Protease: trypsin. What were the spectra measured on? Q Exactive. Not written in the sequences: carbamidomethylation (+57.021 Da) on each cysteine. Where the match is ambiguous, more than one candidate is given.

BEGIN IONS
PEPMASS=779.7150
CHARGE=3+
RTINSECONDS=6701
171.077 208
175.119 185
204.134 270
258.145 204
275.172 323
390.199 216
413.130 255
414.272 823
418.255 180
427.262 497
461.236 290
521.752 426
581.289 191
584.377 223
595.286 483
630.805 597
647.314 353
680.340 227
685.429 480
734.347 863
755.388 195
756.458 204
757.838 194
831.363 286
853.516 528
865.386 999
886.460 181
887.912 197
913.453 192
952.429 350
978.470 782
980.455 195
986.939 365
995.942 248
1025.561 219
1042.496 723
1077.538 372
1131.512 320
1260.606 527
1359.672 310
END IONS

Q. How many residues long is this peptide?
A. Peptide length = 20 residues.

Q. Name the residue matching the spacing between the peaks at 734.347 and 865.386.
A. It works out to 131.039, which fits methionine (M) (residue mass 131.040).

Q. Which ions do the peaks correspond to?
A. 865.386 = y7 | 734.347 = y6 | 978.470 = y8 | 1042.496 = b9 | 630.805 = b11^2 | 1260.606 = b11 | 595.286 = b10^2 | 521.752 = b9^2 | 1077.538 = y9 | 647.314 = y5 | 275.172 = y2 | 1359.672 = b12 | 461.236 = y4 | 680.340 = b12^2 | 390.199 = y3 | 258.145 = y2-17 | 755.388 = b6 | 913.453 = b8

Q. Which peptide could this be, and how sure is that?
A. MQRPELTGEFAVLMSWADQK (very strong)

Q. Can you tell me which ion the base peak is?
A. m/z 865.386 represents y7, namely the last 7 residues (MSWADQK), charge 1+.